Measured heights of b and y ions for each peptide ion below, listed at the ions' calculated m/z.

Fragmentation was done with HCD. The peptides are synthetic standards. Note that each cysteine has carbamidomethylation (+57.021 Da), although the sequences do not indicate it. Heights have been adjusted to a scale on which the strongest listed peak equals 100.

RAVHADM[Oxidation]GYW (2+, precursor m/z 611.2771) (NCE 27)
205.10 / 31% (y1+); 325.67 / 9% (b6++); 327.21 / 18% (b3+); 368.16 / 15% (y2+); 399.19 / 24% (b7++); 425.18 / 2% (y3+); 427.70 / 100% (b8++); 464.27 / 29% (b4+); 509.23 / 79% (b9++); 535.31 / 17% (b5+);
572.22 / 4% (y4+); 650.34 / 25% (b6+); 687.24 / 3% (y5+); 758.28 / 3% (y6+); 797.37 / 9% (b7+); 854.39 / 29% (b8+); 895.34 / 11% (y7+); 1017.46 / 34% (b9+)

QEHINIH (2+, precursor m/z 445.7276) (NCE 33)
156.08 / 100% (y1+); 258.11 / 2% (b2+); 269.16 / 10% (y2+); 317.18 / 22% (y5++); 381.70 / 2% (y6++); 383.20 / 16% (y3+); 395.17 / 6% (b3+); 496.29 / 13% (y4+); 508.25 / 1% (b4+); 622.29 / 5% (b5+);
633.35 / 10% (y5+); 735.38 / 3% (b6+); 762.39 / 1% (y6+)

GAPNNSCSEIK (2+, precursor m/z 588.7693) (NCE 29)
129.07 / 2% (b2+); 147.11 / 3% (y1+); 260.20 / 4% (y2+); 524.74 / 100% (y9++); 636.30 / 2% (y5+); 723.33 / 4% (y6+); 837.38 / 6% (y7+); 951.42 / 6% (y8+); 1048.47 / 4% (y9+)

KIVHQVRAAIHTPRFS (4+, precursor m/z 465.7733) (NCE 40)
106.05 / 25% (y1+); 242.19 / 5% (b2+); 253.12 / 6% (y2+); 253.64 / 7% (y4++); 341.25 / 2% (b3+); 372.69 / 7% (y6++); 409.22 / 8% (y3+); 466.79 / 3% (b8++); 502.31 / 28% (b9++); 506.27 / 100% (y4+);
507.28 / 57% (y13+++); 540.30 / 8% (y14+++); 558.85 / 11% (b10++); 578.32 / 6% (y10++); 607.32 / 39% (y5+); 627.86 / 16% (y11++); 691.89 / 42% (y12++); 744.38 / 11% (y6+); 760.42 / 31% (y13++); 809.95 / 4% (y14++);
1003.62 / 4% (b9+)

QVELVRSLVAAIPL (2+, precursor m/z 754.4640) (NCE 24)
132.10 / 1% (y1+); 228.13 / 2% (b2+); 229.15 / 100% (y2+); 342.24 / 6% (y3+); 512.81 / 4% (b9++); 548.33 / 19% (b10++); 583.85 / 32% (b11++); 640.39 / 4% (b12++); 640.90 / 4% (y12++); 1024.61 / 2% (b9+);
1095.65 / 2% (b10+); 1166.69 / 14% (b11+); 1279.77 / 52% (b12+); 1280.79 / 37% (y12+)

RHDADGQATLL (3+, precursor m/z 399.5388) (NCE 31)
132.10 / 63% (y1+); 240.62 / 5% (b4++); 245.19 / 14% (y2+); 294.17 / 6% (b2+); 298.13 / 16% (b5++); 326.64 / 30% (b6++); 390.67 / 100% (b7++); 409.19 / 20% (b3+); 426.19 / 22% (b8++); 480.23 / 15% (b4+);
595.26 / 34% (b5+); 652.28 / 43% (b6+); 780.34 / 52% (b7+); 851.38 / 21% (b8+); 952.42 / 7% (b9+)

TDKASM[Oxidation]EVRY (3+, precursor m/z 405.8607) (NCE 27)
182.08 / 5% (y1+); 217.08 / 9% (b2+); 252.13 / 1% (b5++); 338.18 / 17% (y2+); 345.18 / 2% (b3+); 357.17 / 2% (y5++); 390.17 / 1% (b7++); 400.68 / 2% (y6++); 416.21 / 3% (b4+); 437.25 / 38% (y3+);
500.25 / 44% (y8++); 503.25 / 9% (b5+); 517.75 / 3% (b9++); 557.76 / 100% (y9++); 566.29 / 50% (y4+); 650.28 / 3% (b6+); 713.33 / 5% (y5+); 779.32 / 2% (b7+); 800.36 / 15% (y6+); 871.40 / 24% (y7+)

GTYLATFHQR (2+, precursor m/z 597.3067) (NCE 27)
159.08 / 6% (b2+); 175.12 / 8% (y1+); 303.18 / 16% (y2+); 322.14 / 36% (b3+); 344.68 / 3% (y5++); 380.20 / 14% (y6++); 435.22 / 14% (b4+); 436.74 / 28% (y7++); 440.24 / 22% (y3+); 506.26 / 7% (b5+);
518.27 / 46% (y8++); 568.80 / 6% (y9++); 587.30 / 29% (y4+); 607.31 / 3% (b6+); 688.35 / 65% (y5+); 754.38 / 1% (b7+); 759.39 / 100% (y6+); 872.47 / 30% (y7+); 891.44 / 4% (b8+); 1019.49 / 2% (b9+);
1035.54 / 9% (y8+)

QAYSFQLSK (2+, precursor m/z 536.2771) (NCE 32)
147.11 / 27% (y1+); 200.10 / 21% (b2+); 234.14 / 65% (y2+); 347.23 / 40% (y3+); 355.20 / 1% (y6++); 363.17 / 23% (b3+); 436.73 / 8% (y7++); 450.20 / 1% (b4+); 475.29 / 27% (y4+); 597.27 / 3% (b5+);
622.36 / 53% (y5+); 709.39 / 100% (y6+); 872.45 / 65% (y7+); 925.44 / 2% (b8+); 943.49 / 13% (y8+)

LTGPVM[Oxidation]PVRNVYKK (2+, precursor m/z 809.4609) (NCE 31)
147.11 / 37% (y1+); 215.14 / 12% (b2+); 275.21 / 67% (y2+); 438.27 / 40% (y3+); 468.28 / 11% (b5+); 575.82 / 8% (y9++); 590.83 / 15% (b11++); 615.32 / 11% (b6+); 673.88 / 30% (y11++); 702.40 / 100% (y12++);
736.41 / 25% (b13++); 752.92 / 41% (y13++); 807.48 / 13% (y6+); 1003.60 / 91% (y8+); 1081.58 / 9% (b10+); 1150.64 / 17% (y9+); 1180.65 / 25% (b11+); 1343.71 / 50% (b12+); 1471.81 / 16% (b13+)

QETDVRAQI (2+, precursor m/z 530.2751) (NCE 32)
132.10 / 13% (y1+); 258.11 / 13% (b2+); 260.16 / 3% (y2+); 331.20 / 1% (y3+); 359.16 / 2% (b3+); 400.70 / 1% (b7++); 401.72 / 1% (y7++); 464.73 / 37% (b8++); 487.30 / 37% (y4+); 586.37 / 100% (y5+);
701.39 / 43% (y6+); 729.35 / 1% (b6+); 800.39 / 8% (b7+); 802.44 / 83% (y7+); 928.45 / 2% (b8+); 931.48 / 15% (y8+)

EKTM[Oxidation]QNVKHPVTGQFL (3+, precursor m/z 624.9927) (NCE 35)
132.10 / 95% (y1+); 258.14 / 22% (b2+); 279.17 / 100% (y2+); 359.19 / 12% (b3+); 556.78 / 9% (b9++); 605.31 / 10% (b10++); 654.84 / 17% (b11++); 705.36 / 14% (b12++); 733.87 / 40% (b13++); 797.90 / 41% (b14++);
871.44 / 5% (b15++); 975.49 / 10% (b8+); 1112.55 / 7% (b9+)